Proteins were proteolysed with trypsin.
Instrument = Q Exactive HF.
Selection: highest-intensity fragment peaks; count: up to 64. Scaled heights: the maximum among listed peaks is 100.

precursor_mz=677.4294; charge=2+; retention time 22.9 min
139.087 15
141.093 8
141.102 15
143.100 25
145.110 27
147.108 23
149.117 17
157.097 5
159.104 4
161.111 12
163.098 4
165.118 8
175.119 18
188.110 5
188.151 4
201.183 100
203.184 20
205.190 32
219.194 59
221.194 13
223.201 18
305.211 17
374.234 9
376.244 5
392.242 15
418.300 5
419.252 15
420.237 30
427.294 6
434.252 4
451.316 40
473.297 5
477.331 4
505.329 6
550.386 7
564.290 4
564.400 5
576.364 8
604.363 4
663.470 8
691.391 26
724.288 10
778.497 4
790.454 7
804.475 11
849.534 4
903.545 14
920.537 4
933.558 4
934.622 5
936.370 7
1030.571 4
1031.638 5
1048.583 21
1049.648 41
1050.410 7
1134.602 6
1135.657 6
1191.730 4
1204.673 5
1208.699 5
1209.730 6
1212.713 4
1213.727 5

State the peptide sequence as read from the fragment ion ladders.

Taking the precursor at m/z 677.4294 with its charge of 2+, we get a neutral mass of 1352.844 Da.

y series | from C-terminus | start H2O + H+ (19.018):
y1 451.316: +432.298 = K(+304.21)
y2 550.386: +99.070 = V
y3 663.470: +113.084 = L/I
y4 778.497: +115.027 = D
y5 849.534: +71.037 = A
MH+ minus the last y ion: 504.32 = a gap (could be L/I + S, or T + V, after taking off the terminal +304.21, in either order)

b series read N-terminus first; origin at a proton (1.007):
b1 392.242: +391.235 = S with the terminal +304.21
b2 505.329: +113.087 = L/I
b3 576.364: +71.035 = A
b4 691.391: +115.027 = D
b5 804.475: +113.084 = L/I
b6 903.545: +99.070 = V
End of the b ladder to MH+ - H2O: 432.30 = K(+304.21)

[iTRAQ8plex]-SLADIVK[iTRAQ8plex] is the matched peptide, and its calculated mass is 1352.849 Da. The ladders do not distinguish L from I.

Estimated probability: 99%
Matched peaks: 451.316 = y1 | 550.386 = y2 | 663.470 = y3 | 778.497 = y4 | 849.534 = y5 | 392.242 = b1 | 505.329 = b2 | 576.364 = b3 | 691.391 = b4 | 804.475 = b5 | 903.545 = b6 | 473.297 = y6-NH3++ | 477.331 = a2 | 305.211 = whole tag